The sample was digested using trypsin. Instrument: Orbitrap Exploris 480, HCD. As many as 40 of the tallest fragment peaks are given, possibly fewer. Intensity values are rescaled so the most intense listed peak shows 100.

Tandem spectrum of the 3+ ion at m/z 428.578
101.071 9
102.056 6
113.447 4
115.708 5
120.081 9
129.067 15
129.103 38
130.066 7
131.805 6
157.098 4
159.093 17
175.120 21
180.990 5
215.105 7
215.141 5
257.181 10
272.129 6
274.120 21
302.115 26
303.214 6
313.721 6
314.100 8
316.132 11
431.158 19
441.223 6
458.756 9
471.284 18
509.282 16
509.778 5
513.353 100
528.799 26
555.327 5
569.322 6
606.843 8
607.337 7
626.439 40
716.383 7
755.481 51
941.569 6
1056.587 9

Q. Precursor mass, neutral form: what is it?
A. Mass (neutral) 1282.712 Da, computed as (m/z − 1.00728) × 3.

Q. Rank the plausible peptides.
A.
- AGVDWEIPLKR	high

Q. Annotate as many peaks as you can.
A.
175.120,y(1)
303.214,y(2)
513.353,y(4)
257.181,y(4) 2+
626.439,y(5)
313.721,y(5) 2+
755.481,y(6)
941.569,y(7)
471.284,y(7) 2+
1056.587,y(8)
528.799,y(8) 2+
606.843,y(10) 2+
129.067,b(2)
569.322,y(9)-H2O 2+
101.071,a(2)
129.103,internal GV-CO
157.098,internal GV
215.105,internal VD
274.120,internal DW-CO
302.115,internal DW
316.132,internal WE
431.158,internal DWE
102.056,immonium E
159.093,immonium W